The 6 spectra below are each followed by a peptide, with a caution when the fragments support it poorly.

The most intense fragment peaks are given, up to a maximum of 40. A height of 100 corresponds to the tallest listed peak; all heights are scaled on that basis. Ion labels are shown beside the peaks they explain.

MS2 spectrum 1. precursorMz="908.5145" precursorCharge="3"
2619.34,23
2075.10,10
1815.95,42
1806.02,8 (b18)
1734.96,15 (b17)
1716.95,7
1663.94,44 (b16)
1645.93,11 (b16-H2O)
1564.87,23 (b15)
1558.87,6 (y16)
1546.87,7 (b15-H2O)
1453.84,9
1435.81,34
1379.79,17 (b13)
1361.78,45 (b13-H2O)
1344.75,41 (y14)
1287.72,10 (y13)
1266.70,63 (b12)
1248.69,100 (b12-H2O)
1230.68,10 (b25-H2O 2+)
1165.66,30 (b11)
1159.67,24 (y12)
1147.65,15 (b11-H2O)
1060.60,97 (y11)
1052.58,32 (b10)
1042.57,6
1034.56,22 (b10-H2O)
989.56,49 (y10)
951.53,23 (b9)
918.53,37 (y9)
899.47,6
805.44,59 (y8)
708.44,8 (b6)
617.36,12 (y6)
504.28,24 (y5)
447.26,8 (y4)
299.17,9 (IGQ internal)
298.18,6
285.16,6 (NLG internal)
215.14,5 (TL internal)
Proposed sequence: K(cam)PVVNLGGETLTIGQVAAISTIGNSVK - 35%; KPVVNLGGE(cam)TLTIGQVAAISTIGNSVK - 20%; (cam)-KPVVNLGGETLTIGQVAAISTIGNSVK - 10%

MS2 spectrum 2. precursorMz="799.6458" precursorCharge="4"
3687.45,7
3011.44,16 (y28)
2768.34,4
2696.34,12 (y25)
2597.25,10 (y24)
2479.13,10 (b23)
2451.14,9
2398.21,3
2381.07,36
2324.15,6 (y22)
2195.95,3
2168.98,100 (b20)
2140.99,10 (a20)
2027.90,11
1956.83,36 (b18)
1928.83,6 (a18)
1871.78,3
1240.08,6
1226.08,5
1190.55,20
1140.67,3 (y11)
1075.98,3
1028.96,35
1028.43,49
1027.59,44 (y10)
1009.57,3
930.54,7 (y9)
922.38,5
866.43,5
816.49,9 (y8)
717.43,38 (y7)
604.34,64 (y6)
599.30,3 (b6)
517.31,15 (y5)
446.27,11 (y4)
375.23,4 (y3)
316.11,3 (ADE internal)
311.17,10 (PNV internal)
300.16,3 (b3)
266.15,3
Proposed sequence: LADEAVC(cam)IGEAPSNQSYLVIPNVLSAAISR and a calcium ion in place of two protons (+37.947 Da), position not fixed by the fragments - 90%

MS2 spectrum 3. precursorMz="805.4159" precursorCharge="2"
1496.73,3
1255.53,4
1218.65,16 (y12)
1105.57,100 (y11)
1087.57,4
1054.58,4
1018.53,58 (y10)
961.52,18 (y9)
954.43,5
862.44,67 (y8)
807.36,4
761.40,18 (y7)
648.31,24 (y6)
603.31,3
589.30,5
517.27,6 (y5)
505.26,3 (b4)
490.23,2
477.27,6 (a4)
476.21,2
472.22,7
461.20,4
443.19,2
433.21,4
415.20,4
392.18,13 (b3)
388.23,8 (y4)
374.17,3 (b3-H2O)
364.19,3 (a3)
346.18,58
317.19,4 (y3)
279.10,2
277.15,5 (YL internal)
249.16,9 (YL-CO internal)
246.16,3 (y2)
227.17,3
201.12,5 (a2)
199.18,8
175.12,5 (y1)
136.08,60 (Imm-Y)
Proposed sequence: (fo)-LSYLSGVTIMEAAAR - 45%; LS(fo)YLSGVTIMEAAAR - 30%

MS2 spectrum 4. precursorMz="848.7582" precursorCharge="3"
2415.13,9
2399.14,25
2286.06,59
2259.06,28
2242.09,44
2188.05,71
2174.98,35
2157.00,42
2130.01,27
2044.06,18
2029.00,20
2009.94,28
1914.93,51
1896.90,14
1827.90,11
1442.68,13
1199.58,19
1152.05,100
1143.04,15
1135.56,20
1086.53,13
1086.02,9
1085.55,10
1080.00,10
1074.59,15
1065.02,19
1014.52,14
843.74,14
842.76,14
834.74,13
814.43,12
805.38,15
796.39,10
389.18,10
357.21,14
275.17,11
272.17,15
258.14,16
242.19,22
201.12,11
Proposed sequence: no confident match

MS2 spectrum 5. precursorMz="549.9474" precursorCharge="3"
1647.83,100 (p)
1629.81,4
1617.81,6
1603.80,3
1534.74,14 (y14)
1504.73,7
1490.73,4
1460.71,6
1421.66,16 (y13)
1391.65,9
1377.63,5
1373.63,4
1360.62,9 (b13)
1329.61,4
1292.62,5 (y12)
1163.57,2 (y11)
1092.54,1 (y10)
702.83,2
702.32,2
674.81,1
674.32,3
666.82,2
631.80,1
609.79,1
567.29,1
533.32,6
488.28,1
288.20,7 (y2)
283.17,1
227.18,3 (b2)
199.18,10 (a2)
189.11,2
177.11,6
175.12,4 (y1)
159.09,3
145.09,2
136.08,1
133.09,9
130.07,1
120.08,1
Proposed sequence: LLEEAPSPALTAELR, carrying a calcium ion in place of two protons (+37.947 Da) at an undetermined site - 90%

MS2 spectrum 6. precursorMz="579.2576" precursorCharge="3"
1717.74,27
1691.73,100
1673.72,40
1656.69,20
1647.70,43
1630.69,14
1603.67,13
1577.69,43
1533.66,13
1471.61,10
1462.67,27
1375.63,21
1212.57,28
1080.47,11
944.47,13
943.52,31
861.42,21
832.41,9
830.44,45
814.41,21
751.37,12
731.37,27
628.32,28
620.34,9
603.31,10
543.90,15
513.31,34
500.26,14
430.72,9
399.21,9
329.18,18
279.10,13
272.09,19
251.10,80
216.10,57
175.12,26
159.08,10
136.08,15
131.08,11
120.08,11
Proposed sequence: not identified

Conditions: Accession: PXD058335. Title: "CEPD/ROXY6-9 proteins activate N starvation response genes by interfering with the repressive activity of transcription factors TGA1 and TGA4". Source species: Arabidopsis thaliana. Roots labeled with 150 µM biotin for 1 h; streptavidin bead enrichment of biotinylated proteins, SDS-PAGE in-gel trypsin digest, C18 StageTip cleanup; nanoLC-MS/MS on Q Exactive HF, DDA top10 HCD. The protease used was trypsin. Which instrument? Q Exactive HF. Fragment peaks have been charge-reduced to 1+ wherever their charge could be determined.